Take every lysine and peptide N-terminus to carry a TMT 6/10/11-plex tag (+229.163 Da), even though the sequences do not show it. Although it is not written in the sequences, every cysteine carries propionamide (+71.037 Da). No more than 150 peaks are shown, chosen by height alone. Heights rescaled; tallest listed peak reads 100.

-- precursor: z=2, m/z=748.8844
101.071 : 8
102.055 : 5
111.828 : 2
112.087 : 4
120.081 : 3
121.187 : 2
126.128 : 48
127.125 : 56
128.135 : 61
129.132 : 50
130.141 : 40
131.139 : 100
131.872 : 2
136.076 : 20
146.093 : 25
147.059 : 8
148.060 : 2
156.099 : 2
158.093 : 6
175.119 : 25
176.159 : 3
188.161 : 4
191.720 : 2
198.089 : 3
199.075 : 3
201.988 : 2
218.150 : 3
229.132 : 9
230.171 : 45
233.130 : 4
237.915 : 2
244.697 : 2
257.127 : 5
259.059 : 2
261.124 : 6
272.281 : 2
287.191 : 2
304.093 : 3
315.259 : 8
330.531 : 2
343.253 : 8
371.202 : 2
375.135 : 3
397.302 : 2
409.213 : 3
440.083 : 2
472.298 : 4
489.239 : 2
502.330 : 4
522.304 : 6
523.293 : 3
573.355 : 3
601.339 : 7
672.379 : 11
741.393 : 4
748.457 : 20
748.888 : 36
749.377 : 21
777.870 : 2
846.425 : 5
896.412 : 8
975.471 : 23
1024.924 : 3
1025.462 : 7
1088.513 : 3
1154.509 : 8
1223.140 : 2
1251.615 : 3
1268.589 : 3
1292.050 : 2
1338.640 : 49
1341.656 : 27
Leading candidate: IEEACEIYAR
ID confidence: high, 99%
Modified residues: only the fixed ones
Elemental formula: C62[13C]4H106N15[15N]O21S
Theoretical neutral mass: 1495.7544 Da
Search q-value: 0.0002
Protein's organism: Mus musculus
Precursor neutral mass: 1495.754 Da
Order not fixed by the main ion series: none
Peaks accounted for: 175.119: y1; 409.213: y3; 522.304: y4; 1025.462: y8; 1154.509: y9; 343.253: b1; 472.298: b2; 601.339: b3; 672.379: b4; 846.425: b5; 975.471: b6; 1251.615: b8; 158.093: y1-17; 229.132: y2-17; 315.259: a1; 573.355: a3; 748.888: parent^2; 375.135: EAC internal; 102.055: Imm-E; 112.087: Imm-R-17; 136.076: Imm-Y; 230.171: whole tag; 126.128: reporter; 127.125: reporter; 128.135: reporter; 129.132: reporter; 130.141: reporter; 131.139: reporter

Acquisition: The sample was sourced from Mus musculus. Conditions of this sample: material: brain myelin; mixed conditions: wild type and FA2H knockout at 6, 13 and 17 months. Digestion of the proteins employed trypsin. MS instrument: LTQ Orbitrap Velos. The software merged each recognised isotope cluster into one peak at charge 1.